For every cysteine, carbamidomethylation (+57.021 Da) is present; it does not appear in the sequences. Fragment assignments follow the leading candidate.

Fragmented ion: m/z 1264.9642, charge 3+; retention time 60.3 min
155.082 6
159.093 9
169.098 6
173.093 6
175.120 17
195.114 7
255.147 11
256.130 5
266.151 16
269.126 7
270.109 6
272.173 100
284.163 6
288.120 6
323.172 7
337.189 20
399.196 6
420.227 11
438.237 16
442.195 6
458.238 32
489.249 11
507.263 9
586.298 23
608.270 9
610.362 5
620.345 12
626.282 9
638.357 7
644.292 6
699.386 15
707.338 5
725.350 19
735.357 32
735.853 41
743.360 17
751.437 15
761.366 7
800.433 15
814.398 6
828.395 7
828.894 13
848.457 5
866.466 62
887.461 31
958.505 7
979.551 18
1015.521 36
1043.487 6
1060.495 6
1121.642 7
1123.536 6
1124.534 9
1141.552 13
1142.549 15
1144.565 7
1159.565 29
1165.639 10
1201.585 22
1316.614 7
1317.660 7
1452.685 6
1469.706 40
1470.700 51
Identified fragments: 175.12: y1, 272.17: y2, 458.24: y4, 586.30: y5, 699.39: y6, 800.43: y7, 887.46: y8, 958.51: y9, 1015.52: y10, 1144.57: y11, 1201.59: y12, 1469.71: y15, 735.36: y15++, 828.40: y16++, 1317.66: y26++, 173.09: b2, 761.37: b8, 1060.50: b11, 1159.57: b12, 255.15: y2-NH3, 1452.69: y15-NH3, 155.08: b2-H2O, 256.13: b3-H2O, 442.20: b5-H2O, 644.29: b7-H2O, 743.36: b8-H2O, 814.40: b9-H2O, 1141.55: b12-H2O, 169.10: internal PA, 195.11: internal PP, 266.15: internal PPA, 269.13: internal PGN, 270.11: internal TAD-H2O, 288.12: internal TAD, 337.19: internal PPAA, 438.24: internal PPAAT, 159.09: immonium W, 735.85: y15++ iso1, 828.89: y16++ iso1, 1142.55: b12-H2O iso1, 1470.70: y15 iso1
Suggested sequence: TATADTTVANNVPPAATSLIDLWPGNGEGASTLQGEPR (90%)
Theoretical neutral mass: 3791.8602 Da
Explained intensity: 74%
From protein: Drebrin (DBN1, Q16643)
Observed mass: 3791.871 Da

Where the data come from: Taxon: Homo sapiens. Fragmentation was done with HCD.